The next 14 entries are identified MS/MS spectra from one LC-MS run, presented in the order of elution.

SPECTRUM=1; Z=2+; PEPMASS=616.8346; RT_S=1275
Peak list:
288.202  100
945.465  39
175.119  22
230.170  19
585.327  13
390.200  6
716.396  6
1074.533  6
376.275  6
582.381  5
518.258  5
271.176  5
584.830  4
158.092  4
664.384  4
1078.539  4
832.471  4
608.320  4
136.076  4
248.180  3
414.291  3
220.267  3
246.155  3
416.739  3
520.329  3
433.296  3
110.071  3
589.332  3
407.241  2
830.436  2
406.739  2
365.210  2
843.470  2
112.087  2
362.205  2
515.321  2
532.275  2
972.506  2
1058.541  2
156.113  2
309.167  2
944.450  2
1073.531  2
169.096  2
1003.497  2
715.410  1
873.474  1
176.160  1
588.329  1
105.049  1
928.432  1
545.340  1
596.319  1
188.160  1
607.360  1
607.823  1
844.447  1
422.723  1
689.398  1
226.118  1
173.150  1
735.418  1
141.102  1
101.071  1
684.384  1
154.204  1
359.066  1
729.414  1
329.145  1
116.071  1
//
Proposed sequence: [+229.1629]-C[+57.0215]QVVNDLR
Reliability: high, 98%
Other contenders: nothing close
Calculated mass: 1231.6546 Da | Precursor mass error: +0.0 ppm | Matched intensity: 66% | Measured neutral mass: 1231.655 Da
Assigned peaks: 101.071: immonium Q, 112.087: immonium R-NH3, 158.092: y1-NH3+, 175.119: y1+, 230.170: tag ion, 271.176: y2-NH3+, 288.202: y2+, 329.145: internal-VND, 362.205: a1+, 390.200: b1+, 518.258: b2+, 589.332: a3+, 607.823: precursor-H2O++, 608.320: precursor-NH3++, 715.410: y6+, 716.396: b4+, 830.436: b5+, 843.470: y7+, 928.432: b6-NH3+, 945.465: b6+, 1058.541: b7+

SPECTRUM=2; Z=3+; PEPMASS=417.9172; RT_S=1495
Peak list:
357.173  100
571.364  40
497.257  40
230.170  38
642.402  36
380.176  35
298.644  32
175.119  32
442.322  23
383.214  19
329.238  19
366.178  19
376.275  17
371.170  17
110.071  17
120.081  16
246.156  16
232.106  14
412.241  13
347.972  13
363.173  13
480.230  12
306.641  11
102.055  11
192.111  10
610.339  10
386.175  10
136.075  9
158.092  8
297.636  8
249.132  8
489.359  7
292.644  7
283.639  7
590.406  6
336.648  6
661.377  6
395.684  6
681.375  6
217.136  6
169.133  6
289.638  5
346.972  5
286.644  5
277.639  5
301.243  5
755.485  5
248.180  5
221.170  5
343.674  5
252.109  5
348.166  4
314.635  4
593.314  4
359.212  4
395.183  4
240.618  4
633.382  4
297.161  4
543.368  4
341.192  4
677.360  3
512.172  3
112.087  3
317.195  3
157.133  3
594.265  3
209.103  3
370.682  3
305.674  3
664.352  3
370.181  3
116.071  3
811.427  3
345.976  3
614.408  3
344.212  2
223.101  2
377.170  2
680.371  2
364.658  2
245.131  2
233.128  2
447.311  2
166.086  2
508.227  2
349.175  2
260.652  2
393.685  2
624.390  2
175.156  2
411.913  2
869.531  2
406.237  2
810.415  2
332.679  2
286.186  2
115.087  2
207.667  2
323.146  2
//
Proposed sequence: [+229.1629]-VIEALNHAR
Reliability: high, 99%
Other contenders: nothing close
Calculated mass: 1250.7298 Da | Precursor mass error: -0.0 ppm | Matched intensity: 45% | Protein's organism: Oceanidesulfovibrio marinus | Measured neutral mass: 1250.730 Da
Assigned peaks: 102.055: immonium E, 110.071: immonium H, 112.087: immonium R-NH3, 158.092: y1-NH3+, 175.119: y1+, 192.111: y3++, 230.170: tag ion, 240.618: y4-NH3++, 246.156: y2+, 249.132: y4++, 297.161: y5-NH3++, 301.243: a1+, 305.674: y5++, 323.146: internal-NHA, 329.238: b1+, 332.679: y6-NH3++, 341.192: y6++, 383.214: y3+, 411.913: precursor-H2O+++, 412.241: precursor-NH3+++, 442.322: b2+, 480.230: y4-NH3+, 497.257: y4+, 543.368: a3+, 571.364: b3+, 593.314: y5-NH3+, 610.339: y5+, 614.408: a4+, 624.390: b4-H2O+, 642.402: b4+, 664.352: y6-NH3+, 681.375: y6+, 755.485: b5+, 810.415: y7+, 869.531: b6+

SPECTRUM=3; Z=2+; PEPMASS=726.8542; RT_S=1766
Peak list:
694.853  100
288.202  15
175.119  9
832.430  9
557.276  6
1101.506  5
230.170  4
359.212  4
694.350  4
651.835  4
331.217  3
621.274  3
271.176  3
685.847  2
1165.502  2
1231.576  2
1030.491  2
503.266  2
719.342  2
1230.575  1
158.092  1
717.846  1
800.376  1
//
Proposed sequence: [+229.1629]-EM[+15.9949]DGWTAELR
Reliability: fairly high, 90%
Other contenders: nothing close
Calculated mass: 1451.6918 Da | Precursor mass error: +1.4 ppm | Matched intensity: 91% | Measured neutral mass: 1451.694 Da
Assigned peaks: 158.092: y1-NH3+, 175.119: y1+, 230.170: tag ion, 271.176: y2-NH3+, 288.202: y2+, 331.217: a1+, 359.212: b1+, 557.276: b3-CH4SO+, 621.274: b3+, 694.853: precursor-CH4SO++, 717.846: precursor-H2O++, 800.376: b5-CH4SO+, 832.430: y7+, 1030.491: y9-CH4SO+, 1101.506: b8-CH4SO+, 1165.502: b8+

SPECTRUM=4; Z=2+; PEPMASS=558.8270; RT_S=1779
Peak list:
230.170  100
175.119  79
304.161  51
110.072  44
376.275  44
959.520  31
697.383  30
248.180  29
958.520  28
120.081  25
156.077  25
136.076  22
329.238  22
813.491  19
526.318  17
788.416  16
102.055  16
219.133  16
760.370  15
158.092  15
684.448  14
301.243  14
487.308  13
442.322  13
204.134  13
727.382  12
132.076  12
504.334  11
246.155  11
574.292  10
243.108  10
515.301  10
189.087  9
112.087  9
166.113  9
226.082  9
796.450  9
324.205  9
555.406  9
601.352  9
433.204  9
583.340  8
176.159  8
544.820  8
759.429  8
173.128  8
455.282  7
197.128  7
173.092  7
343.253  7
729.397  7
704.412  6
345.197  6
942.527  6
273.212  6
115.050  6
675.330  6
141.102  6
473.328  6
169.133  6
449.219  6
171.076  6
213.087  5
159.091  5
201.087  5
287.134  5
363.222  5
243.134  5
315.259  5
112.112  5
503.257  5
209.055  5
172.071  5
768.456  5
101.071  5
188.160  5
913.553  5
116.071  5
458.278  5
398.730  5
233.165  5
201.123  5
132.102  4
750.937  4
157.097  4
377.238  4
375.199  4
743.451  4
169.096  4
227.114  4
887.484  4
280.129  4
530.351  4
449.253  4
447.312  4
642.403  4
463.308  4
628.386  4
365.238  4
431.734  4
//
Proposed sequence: [+229.1629]-VLLEEER
Reliability: high, 99%
Other contenders: nothing close
Calculated mass: 1115.6389 Da | Precursor mass error: +0.5 ppm | Matched intensity: 34% | Protein's organism: Oceanidesulfovibrio marinus | Measured neutral mass: 1115.639 Da
Assigned peaks: 102.055: immonium E, 112.087: immonium R-NH3, 158.092: y1-NH3+, 175.119: y1+, 230.170: tag ion, 287.134: y2-NH3+, 301.243: a1+, 304.161: y2+, 329.238: b1+, 433.204: y3+, 442.322: b2+, 555.406: b3+, 675.330: y5+, 684.448: b4+, 788.416: y6+, 813.491: b5+, 942.527: b6+

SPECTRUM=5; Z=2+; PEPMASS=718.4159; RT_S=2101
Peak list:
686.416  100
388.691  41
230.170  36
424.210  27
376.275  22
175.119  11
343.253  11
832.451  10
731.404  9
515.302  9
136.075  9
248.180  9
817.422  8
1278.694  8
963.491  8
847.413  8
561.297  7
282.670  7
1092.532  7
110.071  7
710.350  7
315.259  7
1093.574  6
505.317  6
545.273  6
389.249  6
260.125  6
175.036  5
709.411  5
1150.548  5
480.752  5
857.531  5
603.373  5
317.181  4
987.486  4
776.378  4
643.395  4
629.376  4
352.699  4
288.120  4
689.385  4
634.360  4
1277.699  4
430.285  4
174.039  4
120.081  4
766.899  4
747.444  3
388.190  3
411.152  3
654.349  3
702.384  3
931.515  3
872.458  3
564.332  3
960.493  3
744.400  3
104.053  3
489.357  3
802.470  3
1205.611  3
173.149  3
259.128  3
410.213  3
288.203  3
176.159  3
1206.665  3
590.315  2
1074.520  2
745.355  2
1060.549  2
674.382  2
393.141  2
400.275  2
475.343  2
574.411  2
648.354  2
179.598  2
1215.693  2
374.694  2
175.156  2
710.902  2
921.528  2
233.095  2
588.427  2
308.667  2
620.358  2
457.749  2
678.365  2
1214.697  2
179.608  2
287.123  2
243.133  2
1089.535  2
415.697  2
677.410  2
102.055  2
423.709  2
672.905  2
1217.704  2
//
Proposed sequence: [+229.1629]-ISC[+57.0215]VIEEK[+229.1629]
Reliability: fairly high, 90%
Other contenders: nothing close
Calculated mass: 1434.8158 Da | Precursor mass error: +1.0 ppm | Matched intensity: 20% | Measured neutral mass: 1434.817 Da
Assigned peaks: 102.055: immonium E, 230.170: tag ion, 315.259: a1+, 343.253: b1+, 376.275: y1+, 430.285: b2+, 505.317: y2+, 590.315: b3+, 634.360: y3+, 689.385: b4+, 709.411: precursor-H2O++, 747.444: y4+, 802.470: b5+, 931.515: b6+, 1060.549: b7+, 1093.574: y7+

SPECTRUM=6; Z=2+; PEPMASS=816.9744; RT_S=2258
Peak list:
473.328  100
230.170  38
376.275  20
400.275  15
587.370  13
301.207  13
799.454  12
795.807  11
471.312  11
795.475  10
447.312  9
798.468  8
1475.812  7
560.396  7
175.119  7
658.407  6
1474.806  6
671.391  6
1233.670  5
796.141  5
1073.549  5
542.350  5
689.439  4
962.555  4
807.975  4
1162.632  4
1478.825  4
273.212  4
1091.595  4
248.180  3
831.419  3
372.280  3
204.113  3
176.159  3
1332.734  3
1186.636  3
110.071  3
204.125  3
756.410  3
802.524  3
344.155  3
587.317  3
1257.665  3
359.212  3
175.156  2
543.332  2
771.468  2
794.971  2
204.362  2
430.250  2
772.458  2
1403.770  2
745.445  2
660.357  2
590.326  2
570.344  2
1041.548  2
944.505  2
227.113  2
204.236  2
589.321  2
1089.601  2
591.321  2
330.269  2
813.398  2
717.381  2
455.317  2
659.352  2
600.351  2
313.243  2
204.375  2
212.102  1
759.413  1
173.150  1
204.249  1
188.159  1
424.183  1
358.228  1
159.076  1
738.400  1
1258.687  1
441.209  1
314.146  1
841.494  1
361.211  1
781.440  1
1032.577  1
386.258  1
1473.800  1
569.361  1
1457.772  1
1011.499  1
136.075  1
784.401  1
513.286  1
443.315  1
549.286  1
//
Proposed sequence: [+229.1629]-AVAAEC[+57.0215]LELAK[+229.1629]
Reliability: high, 99%
Other contenders: nothing close
Calculated mass: 1631.9322 Da | Precursor mass error: +1.2 ppm | Matched intensity: 37% | Protein's organism: Oceanidesulfovibrio marinus | Measured neutral mass: 1631.934 Da
Assigned peaks: 230.170: tag ion, 273.212: a1+, 301.207: b1+, 372.280: a2+, 376.275: y1+, 400.275: b2+, 443.315: a3+, 447.312: y2+, 471.312: b3+, 542.350: b4+, 560.396: y3+, 671.391: b5+, 689.439: y4+, 802.524: y5+, 831.419: b6+, 944.505: b7+, 962.555: y6+, 1073.549: b8+, 1091.595: y7+, 1162.632: y8+, 1186.636: b9+, 1233.670: y9+, 1257.665: b10+, 1332.734: y10+

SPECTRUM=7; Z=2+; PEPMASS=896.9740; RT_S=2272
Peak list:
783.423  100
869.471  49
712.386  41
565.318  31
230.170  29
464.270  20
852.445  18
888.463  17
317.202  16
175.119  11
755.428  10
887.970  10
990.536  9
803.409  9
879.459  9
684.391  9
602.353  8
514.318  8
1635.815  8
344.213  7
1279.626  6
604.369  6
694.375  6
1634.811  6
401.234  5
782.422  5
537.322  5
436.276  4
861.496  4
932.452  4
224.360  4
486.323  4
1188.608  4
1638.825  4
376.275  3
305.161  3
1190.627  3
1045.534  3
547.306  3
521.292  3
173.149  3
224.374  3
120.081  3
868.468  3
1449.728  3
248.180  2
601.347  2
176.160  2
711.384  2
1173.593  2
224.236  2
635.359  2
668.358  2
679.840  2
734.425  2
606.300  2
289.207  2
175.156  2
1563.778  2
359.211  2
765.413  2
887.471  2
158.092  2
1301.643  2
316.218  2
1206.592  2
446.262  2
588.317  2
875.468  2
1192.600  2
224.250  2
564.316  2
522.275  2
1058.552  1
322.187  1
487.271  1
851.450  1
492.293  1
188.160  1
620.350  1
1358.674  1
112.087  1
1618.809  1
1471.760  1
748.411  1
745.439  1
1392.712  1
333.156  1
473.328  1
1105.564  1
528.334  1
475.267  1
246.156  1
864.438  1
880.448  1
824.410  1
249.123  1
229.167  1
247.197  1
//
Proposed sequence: [+229.1629]-NGISSDELQQGLFR
Reliability: high, 99%
Other contenders: nothing close
Calculated mass: 1791.9318 Da | Precursor mass error: +0.9 ppm | Matched intensity: 27% | Protein's organism: Oceanidesulfovibrio marinus | Measured neutral mass: 1791.933 Da
Assigned peaks: 112.087: immonium R-NH3, 120.081: immonium F, 158.092: y1-NH3+, 175.119: y1+, 230.170: tag ion, 305.161: y2-NH3+, 316.218: a1+, 322.187: y2+, 344.213: b1+, 401.234: b2+, 475.267: y4-NH3+, 486.323: a3+, 492.293: y4+, 514.318: b3+, 601.347: b4+, 620.350: y5+, 748.411: y6+, 803.409: b6+, 861.496: y7+, 887.970: precursor-H2O++, 888.463: precursor-NH3++, 932.452: b7+, 990.536: y8+, 1045.534: b8+, 1105.564: y9+, 1173.593: b9+, 1192.600: y10+, 1279.626: y11+, 1301.643: b10+, 1358.674: b11+, 1392.712: y12+, 1449.728: y13+, 1471.760: b12+

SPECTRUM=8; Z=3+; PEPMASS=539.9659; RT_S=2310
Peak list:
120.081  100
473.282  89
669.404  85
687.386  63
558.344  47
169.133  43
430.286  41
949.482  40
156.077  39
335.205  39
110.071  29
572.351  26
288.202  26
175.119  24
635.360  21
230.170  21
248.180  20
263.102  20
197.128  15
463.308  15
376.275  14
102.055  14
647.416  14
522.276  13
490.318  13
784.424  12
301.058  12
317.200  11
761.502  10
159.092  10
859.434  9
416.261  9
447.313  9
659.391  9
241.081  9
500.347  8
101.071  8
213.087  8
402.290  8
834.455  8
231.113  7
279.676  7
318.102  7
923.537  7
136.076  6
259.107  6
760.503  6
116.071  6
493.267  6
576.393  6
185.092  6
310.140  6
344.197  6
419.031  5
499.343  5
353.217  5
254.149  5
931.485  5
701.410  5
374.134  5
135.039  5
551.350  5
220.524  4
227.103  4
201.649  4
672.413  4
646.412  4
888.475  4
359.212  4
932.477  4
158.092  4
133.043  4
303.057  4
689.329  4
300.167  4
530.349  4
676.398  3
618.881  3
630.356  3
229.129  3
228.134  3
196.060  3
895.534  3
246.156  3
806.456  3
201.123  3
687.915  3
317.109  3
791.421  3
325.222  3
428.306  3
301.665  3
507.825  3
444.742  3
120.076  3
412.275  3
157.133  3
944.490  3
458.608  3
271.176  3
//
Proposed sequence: [+229.1629]-SIQEFDPVGVAAR
Reliability: high, 99%
Other contenders: nothing close
Calculated mass: 1616.8725 Da | Precursor mass error: +2.1 ppm | Matched intensity: 62% | Protein's organism: Oceanidesulfovibrio marinus | Measured neutral mass: 1616.876 Da
Assigned peaks: 101.071: immonium Q, 102.055: immonium E, 120.081: immonium F, 158.092: y1-NH3+, 169.133: internal-PV-CO, 175.119: y1+, 185.092: internal-DP-CO, 197.128: internal-PV, 213.087: internal-DP, 228.134: internal-GVA, 229.129: y2-NH3+, 230.170: tag ion, 246.156: y2+, 254.149: internal-PVG, 263.102: internal-FD, 300.167: y3-NH3+, 317.200: b1+, 335.205: y7++, 353.217: internal-PVGV, 402.290: a2+, 412.275: b2-H2O+, 416.261: y4+, 430.286: b2+, 473.282: y5+, 530.349: a3+, 558.344: b3+, 572.351: y6+, 659.391: a4+, 669.404: y7+, 687.386: b4+, 784.424: y8+, 806.456: a5+, 834.455: b5+, 949.482: b6+

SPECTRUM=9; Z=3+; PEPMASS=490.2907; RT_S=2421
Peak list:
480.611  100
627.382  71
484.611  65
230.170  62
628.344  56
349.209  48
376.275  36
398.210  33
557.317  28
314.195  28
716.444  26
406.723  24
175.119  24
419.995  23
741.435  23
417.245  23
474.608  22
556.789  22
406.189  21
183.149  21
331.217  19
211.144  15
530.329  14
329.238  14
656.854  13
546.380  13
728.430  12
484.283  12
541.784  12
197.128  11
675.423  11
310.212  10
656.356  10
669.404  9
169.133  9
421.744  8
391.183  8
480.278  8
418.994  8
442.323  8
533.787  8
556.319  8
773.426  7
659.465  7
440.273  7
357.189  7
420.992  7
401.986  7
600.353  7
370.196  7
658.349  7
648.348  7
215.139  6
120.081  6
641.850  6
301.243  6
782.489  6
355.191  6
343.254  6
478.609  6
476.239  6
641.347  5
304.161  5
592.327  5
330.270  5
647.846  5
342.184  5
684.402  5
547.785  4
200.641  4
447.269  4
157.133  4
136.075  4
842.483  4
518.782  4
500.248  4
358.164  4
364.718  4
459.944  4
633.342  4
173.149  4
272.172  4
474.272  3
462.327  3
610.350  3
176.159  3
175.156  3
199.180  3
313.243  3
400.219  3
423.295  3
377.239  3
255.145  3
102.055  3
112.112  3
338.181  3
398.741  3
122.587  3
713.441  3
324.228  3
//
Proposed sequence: [+229.1629]-TPEALTPILER
Reliability: high, 99%
Other contenders: nothing close
Calculated mass: 1467.8500 Da | Precursor mass error: +0.2 ppm | Matched intensity: 37% | Measured neutral mass: 1467.850 Da
Assigned peaks: 102.055: immonium E, 175.119: y1+, 230.170: tag ion, 304.161: y2+, 314.195: y5++, 324.228: internal-PIL, 331.217: b1+, 364.718: y6++, 400.219: y3-NH3+, 417.245: y3+, 484.283: precursor-H2O+++, 484.611: precursor-NH3+++, 530.329: y4+, 557.317: b3+, 600.353: a4+, 627.382: y5+, 628.344: b4+, 713.441: a5+, 728.430: y6+, 741.435: b5+, 842.483: b6+

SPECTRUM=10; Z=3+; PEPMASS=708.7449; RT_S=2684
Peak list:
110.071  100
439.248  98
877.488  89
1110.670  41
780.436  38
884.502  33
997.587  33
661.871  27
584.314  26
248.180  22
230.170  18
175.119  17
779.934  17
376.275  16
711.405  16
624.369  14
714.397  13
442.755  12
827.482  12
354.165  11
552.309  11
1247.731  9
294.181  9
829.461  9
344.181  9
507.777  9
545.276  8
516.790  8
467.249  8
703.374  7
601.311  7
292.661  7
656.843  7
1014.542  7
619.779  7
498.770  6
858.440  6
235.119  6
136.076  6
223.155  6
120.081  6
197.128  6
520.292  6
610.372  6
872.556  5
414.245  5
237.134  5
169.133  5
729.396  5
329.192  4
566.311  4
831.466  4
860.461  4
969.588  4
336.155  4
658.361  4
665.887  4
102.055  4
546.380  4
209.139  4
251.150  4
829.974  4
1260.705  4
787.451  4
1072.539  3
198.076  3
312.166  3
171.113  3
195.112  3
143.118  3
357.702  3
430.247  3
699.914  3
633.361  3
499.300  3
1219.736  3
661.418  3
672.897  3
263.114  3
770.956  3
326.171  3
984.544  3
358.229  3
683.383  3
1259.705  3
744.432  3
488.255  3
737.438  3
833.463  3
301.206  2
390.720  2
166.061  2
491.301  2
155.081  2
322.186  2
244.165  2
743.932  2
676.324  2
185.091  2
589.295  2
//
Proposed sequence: [+229.1629]-QNELIGILHPPVPGTPGR
Reliability: high, 99%
Other contenders: nothing close
Calculated mass: 2123.2054 Da | Precursor mass error: +3.5 ppm | Matched intensity: 65% | Measured neutral mass: 2123.213 Da
Assigned peaks: 102.055: immonium E, 110.071: immonium H, 143.118: internal-IG-CO, 155.081: internal-PG, 169.133: internal-PV-CO, 171.113: internal-IG, 175.119: y1+, 195.112: internal-PP, 197.128: internal-PV, 223.155: internal-LH-CO, 230.170: tag ion, 235.119: internal-HP, 251.150: internal-LH, 292.661: y6++, 294.181: internal-PPV, 312.166: y3-NH3+, 329.192: y3+, 358.229: b1+, 390.720: y8++, 439.248: y9++, 498.770: y10-H2O++, 507.777: y10++, 584.314: y6+, 601.311: b3+, 624.369: b9++, 672.897: b10++, 683.383: y7+, 714.397: b4+, 770.956: b12++, 780.436: y8+, 827.482: b5+, 860.461: y9-NH3+, 877.488: y9+, 884.502: b6+, 969.588: a7+, 997.587: b7+, 1014.542: y10+, 1110.670: b8+, 1219.736: a9+, 1247.731: b9+
Another precursor seems to contribute: [+229.1629]-EELGAEVDPSSGVGIK[+229.1629]PIC[+57.0215]AWR, 4+, precursor 707.88. Ions: 488.255: b2+, 658.361: b4+, 729.396: b5+, 858.440: b6+, 1072.539: b8+

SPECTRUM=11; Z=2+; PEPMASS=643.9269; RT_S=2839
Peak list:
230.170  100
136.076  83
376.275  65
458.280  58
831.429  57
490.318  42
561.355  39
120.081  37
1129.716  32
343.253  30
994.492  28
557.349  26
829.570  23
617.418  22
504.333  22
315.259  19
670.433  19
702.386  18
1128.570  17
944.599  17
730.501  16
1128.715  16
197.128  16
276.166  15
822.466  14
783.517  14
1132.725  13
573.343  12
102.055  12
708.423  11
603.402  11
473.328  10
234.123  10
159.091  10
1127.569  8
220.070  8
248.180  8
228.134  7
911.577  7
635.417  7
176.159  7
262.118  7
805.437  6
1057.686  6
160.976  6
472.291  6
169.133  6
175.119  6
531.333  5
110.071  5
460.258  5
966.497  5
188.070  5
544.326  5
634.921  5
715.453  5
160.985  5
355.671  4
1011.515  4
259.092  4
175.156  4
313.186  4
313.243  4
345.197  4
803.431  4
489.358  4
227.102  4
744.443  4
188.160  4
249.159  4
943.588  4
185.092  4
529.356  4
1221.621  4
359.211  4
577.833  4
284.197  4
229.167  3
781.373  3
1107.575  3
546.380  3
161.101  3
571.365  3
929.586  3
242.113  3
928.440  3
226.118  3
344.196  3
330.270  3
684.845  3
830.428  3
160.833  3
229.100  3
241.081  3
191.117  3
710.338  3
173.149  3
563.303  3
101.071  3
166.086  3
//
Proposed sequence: [+229.1629]-IDVLLQK[+229.1629]
Reliability: high, 99%
Other contenders: nothing close
Calculated mass: 1285.8375 Da | Precursor mass error: +1.3 ppm | Matched intensity: 37% | Measured neutral mass: 1285.839 Da
Assigned peaks: 101.071: immonium Q, 230.170: tag ion, 315.259: a1+, 343.253: b1+, 376.275: y1+, 458.280: b2+, 504.333: y2+, 529.356: a3+, 557.349: b3+, 617.418: y3+, 634.921: precursor-H2O++, 635.417: precursor-NH3++, 670.433: b4+, 730.501: y4+, 783.517: b5+, 829.570: y5+, 911.577: b6+, 944.599: y6+

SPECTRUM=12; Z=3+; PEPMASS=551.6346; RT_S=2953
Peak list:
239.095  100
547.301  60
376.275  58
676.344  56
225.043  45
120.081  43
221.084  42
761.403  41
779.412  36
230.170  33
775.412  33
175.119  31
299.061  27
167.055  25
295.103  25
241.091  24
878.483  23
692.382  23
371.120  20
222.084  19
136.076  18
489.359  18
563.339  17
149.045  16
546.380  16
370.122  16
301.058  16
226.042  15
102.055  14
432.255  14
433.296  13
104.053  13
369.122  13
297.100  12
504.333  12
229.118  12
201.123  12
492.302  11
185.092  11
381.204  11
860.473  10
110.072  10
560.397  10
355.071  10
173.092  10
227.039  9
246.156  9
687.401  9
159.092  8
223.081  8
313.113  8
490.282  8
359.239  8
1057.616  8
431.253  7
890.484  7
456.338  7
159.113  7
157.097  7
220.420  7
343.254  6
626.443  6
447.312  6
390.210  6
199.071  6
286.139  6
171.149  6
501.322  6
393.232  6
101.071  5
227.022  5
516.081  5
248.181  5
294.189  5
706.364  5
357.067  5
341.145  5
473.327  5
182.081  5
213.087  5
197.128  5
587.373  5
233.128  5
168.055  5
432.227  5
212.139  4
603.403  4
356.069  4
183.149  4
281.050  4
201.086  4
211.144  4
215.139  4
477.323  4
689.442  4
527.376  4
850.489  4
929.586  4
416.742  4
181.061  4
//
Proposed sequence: [+229.1629]-YVAESVVEGMLAR
Reliability: high, 99%
Other contenders: nothing close
Calculated mass: 1651.8806 Da | Precursor mass error: +0.8 ppm | Matched intensity: 33% | Protein's organism: Oceanidesulfovibrio marinus | Measured neutral mass: 1651.882 Da
Assigned peaks: 102.055: immonium E, 104.053: immonium M, 136.076: immonium Y, 175.119: y1+, 230.170: tag ion, 246.156: y2+, 286.139: internal-VEG, 359.239: y3+, 393.232: b1+, 490.282: y4+, 492.302: b2+, 547.301: y5+, 563.339: b3+, 676.344: y6+, 692.382: b4+, 761.403: b5-H2O+, 775.412: y7+, 779.412: b5+, 850.489: a6+, 860.473: b6-H2O+, 878.483: b6+

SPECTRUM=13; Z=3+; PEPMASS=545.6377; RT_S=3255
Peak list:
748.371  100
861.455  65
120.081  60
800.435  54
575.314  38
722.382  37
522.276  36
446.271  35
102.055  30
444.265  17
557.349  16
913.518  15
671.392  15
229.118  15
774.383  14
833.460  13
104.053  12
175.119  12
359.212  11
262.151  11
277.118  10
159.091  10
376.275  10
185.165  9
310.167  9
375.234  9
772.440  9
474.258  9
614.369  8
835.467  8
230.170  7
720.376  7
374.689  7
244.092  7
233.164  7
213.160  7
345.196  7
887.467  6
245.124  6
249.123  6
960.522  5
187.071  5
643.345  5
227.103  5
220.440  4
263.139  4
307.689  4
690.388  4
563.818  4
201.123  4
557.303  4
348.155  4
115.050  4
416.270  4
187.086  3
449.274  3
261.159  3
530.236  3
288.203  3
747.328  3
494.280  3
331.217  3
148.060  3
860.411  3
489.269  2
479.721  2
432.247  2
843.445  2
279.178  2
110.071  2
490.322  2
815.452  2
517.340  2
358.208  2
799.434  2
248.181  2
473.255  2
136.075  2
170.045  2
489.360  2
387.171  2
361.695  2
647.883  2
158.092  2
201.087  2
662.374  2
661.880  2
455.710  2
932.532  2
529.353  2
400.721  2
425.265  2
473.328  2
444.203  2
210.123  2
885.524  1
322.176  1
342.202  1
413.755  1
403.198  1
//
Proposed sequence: [+229.1629]-DVIGGELFEALSR
Reliability: high, 99%
Other contenders: nothing close
Calculated mass: 1633.8878 Da | Precursor mass error: +2.1 ppm | Matched intensity: 46% | Measured neutral mass: 1633.891 Da
Assigned peaks: 102.055: immonium E, 120.081: immonium F, 158.092: y1-NH3+, 175.119: y1+, 230.170: tag ion, 244.092: internal-GGE, 245.124: y2-NH3+, 262.151: y2+, 345.196: b1+, 348.155: internal-FEA, 358.208: y3-NH3+, 361.695: y6++, 375.234: y3+, 416.270: a2+, 444.265: b2+, 446.271: y4+, 529.353: a3+, 557.303: y5-H2O+, 557.349: b3+, 575.314: y5+, 614.369: b4+, 671.392: b5+, 722.382: y6+, 772.440: a6+, 800.435: b6+, 835.467: y7+, 885.524: a7+, 913.518: b7+

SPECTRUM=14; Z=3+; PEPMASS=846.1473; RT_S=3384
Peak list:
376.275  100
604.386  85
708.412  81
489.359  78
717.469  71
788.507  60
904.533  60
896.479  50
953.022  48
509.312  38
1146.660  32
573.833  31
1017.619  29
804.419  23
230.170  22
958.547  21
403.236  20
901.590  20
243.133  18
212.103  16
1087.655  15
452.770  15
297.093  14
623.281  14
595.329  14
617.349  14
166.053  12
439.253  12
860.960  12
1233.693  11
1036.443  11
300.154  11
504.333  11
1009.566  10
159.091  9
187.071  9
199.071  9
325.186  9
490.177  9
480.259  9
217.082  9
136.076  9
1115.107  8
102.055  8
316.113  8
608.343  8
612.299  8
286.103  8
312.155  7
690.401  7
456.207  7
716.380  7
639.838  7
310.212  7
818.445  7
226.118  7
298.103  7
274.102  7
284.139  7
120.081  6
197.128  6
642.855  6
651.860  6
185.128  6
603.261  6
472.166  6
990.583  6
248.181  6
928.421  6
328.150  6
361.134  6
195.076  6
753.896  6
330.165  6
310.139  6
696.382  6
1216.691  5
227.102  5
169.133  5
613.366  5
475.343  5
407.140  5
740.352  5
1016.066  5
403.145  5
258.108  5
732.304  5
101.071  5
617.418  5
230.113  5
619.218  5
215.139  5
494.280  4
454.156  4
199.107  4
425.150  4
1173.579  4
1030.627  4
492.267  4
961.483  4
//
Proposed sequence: [+229.1629]-TYTLPVLESSEGELAIDIK[+229.1629]
Reliability: high, 99%
Other contenders: nothing close
Calculated mass: 2535.4089 Da | Precursor mass error: +4.4 ppm | Matched intensity: 58% | Measured neutral mass: 2535.420 Da
Assigned peaks: 102.055: immonium E, 136.076: immonium Y, 169.133: internal-PV-CO, 185.128: internal-LA, 187.071: internal-EG, 197.128: internal-PV, 199.071: internal-ES-H2O, 215.139: internal-TL, 217.082: internal-ES, 230.170: tag ion, 243.133: internal-LE, 274.102: internal-SEG, 298.103: internal-EGE-H2O, 300.154: internal-GEL, 310.212: internal-LPV, 312.155: internal-LES-H2O, 316.113: internal-EGE, 330.165: internal-LES, 361.134: internal-SSEG, 376.275: y1+, 403.145: internal-SEGE, 439.253: internal-PVLE, 489.359: y2+, 494.280: b2+, 595.329: b3+, 604.386: y3+, 690.401: b4-H2O+, 708.412: b4+, 717.469: y4+, 788.507: y5+, 901.590: y6+, 904.533: b6+, 1017.619: b7+, 1030.627: y7+, 1087.655: y8+, 1146.660: b8+, 1216.691: y9+, 1233.693: b9+

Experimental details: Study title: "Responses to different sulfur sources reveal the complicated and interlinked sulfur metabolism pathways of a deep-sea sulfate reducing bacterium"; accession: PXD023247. Sample source (organism): Oceanidesulfovibrio marinus. The sample: run type: fraction series; strain: CS1; material: cells. Proteins were cut into peptides with trypsin. The instrument in this experiment was Q Exactive Plus; ions were fragmented by HCD.